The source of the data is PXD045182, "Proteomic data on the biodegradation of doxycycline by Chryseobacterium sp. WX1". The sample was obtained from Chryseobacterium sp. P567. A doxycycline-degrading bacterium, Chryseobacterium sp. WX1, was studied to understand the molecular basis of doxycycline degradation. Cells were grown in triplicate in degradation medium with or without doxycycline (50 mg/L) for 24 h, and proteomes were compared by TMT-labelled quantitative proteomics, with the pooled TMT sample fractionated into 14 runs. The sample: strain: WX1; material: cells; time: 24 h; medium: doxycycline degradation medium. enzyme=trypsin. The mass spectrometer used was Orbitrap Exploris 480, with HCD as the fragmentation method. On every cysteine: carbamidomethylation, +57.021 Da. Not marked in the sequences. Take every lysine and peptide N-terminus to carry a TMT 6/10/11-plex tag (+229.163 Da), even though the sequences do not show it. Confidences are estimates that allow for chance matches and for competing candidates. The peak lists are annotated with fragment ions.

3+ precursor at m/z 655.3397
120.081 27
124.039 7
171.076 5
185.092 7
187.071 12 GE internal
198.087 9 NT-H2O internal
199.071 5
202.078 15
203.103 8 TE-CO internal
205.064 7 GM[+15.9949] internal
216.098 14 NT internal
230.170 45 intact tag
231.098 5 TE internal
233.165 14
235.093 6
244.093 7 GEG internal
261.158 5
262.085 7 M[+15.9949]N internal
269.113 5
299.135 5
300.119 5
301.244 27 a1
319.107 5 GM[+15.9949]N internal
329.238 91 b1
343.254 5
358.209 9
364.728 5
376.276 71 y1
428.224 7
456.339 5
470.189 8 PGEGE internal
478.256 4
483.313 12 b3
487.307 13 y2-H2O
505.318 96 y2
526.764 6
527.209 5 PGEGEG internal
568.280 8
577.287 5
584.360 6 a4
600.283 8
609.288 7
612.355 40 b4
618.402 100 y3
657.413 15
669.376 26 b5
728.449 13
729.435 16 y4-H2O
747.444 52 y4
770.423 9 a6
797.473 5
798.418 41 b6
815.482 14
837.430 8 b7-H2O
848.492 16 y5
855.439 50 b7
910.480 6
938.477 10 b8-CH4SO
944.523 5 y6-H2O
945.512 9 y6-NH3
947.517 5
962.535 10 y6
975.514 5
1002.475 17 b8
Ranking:
* VPGEGEGM[+15.9949]NTELEK (prob. 0.99)
Monoisotopic mass: 1962.9974 Da
Mass error: -0.1 ppm
Order taken from the database: P2-G3